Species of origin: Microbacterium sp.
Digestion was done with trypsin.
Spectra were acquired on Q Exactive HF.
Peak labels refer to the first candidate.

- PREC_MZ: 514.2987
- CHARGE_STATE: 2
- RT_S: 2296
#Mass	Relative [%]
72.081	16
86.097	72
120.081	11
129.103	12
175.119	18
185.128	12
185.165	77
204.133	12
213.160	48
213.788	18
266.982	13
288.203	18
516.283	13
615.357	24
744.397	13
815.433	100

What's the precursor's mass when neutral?
Result 1026.583 Da; calc: (m/z − 1.00728) × 2.

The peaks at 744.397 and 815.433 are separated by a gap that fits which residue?
The gap amounts to 71.036; the matching residue is alanine (A) at residue mass 71.037.

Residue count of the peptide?
The peptide has 9 residues.

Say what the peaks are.
y1 +R 175.119; y4 +QVN 516.283; y5 +V 615.357; y6 +E 744.397; y7 +A 815.433; b2 +VL 213.160; a2 185.165; internal LA 185.128; immonium V 72.081; immonium L/I 86.097

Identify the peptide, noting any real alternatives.
VLAEVQVNR (confidence 99%)

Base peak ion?
m/z: 815.433 | Ion: y7 | Description: the last 7 residues (AEVQVNR), charge 1+

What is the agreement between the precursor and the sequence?
Calculated m/z 514.2984 implies an error of +0.6 ppm.

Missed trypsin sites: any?
Missed cleavages: none.